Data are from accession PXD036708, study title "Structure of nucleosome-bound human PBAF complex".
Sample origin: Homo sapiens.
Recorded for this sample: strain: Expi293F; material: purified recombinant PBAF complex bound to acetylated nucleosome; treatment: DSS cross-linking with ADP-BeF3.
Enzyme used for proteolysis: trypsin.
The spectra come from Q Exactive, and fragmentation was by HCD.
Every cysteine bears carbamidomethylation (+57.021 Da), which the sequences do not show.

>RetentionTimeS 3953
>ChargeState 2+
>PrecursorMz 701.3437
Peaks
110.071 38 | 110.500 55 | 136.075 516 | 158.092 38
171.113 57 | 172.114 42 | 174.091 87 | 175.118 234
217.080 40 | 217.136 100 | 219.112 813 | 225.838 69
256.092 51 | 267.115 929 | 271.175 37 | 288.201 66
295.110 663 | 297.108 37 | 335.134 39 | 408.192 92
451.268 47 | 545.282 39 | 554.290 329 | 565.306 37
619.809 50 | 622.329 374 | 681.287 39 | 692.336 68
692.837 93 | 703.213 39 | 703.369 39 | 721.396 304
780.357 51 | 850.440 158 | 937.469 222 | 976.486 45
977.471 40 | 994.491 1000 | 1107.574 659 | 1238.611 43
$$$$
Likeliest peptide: YMIGSEVGNYLR [0.99]
Chemical formula: C62H96N16O19S
Calculated mass: 1400.6758 Da
Intensity explained: 82%
Cleavages seen: 11 of 11
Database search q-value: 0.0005
Specificity: one end was not made by the enzyme
Residues whose order the peaks leave open: none
Assignments: y9+ (994.491); a2+ (267.115); b2+ (295.110); y10+ (1107.574); imm(Y) (136.075); y5+ (622.329); y10++ (554.290); y6+ (721.396); y1+ (175.118); y8+ (937.469); y7+ (850.440); prec-NH3++ (692.837); b3+ (408.192); prec-H2O++ (692.336); y2+ (288.201); int IG (171.113); b7+ (780.357); y11++ (619.809); y3+ (451.268); y9-H2O+ (976.486); y11+ (1238.611); y9-NH3+ (977.471); int SE (217.080); y10-H2O++ (545.282); b6+ (681.287); int GNY (335.134); y1-NH3+ (158.092); y2-NH3+ (271.175); y4+ (565.306)